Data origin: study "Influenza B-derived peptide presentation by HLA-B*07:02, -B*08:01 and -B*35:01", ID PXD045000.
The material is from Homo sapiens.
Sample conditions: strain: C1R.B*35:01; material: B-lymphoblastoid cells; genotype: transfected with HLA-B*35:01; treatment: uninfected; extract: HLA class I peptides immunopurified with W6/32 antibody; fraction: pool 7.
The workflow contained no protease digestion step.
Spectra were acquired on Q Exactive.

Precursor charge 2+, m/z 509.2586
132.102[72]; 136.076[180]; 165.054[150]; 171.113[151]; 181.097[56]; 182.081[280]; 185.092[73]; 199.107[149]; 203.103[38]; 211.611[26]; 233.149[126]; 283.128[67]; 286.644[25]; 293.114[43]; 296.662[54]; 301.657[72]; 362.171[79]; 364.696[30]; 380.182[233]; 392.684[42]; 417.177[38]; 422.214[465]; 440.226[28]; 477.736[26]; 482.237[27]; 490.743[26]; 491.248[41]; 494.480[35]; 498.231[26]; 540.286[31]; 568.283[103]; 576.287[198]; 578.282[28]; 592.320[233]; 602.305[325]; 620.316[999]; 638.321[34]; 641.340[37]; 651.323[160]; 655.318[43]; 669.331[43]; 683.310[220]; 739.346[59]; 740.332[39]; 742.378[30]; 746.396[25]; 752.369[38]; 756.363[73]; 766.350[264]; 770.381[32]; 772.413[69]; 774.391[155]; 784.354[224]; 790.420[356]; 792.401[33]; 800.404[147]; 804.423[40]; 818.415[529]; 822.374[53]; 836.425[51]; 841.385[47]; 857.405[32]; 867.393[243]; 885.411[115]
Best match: EPGRPTPTY
Reliability: fairly high, 95%
Modifications: none | Elemental formula: C45H68N12O15 | Mass error: +9.8 ppm | Matched intensity: 41% | Backbone bonds with an ion: 4 of 8 | Source protein: Y+L amino acid transporter 2 (SLC7A6, Q92536) | Residues: 5-13 | Order taken from the database: E1-R4, P5-T6
Peak annotations: {"y1": 182.081, "y2": 283.128, "y3": 380.182, "y5": 578.282, "b4": 440.226, "b6": 638.321, "b8": 836.425, "y3-H2O": 362.171, "b4-H2O": 422.214, "b4-H2O^2": 211.611, "b6-H2O": 620.316, "b8-H2O": 818.415, "a2": 199.107, "imm Y": 136.076}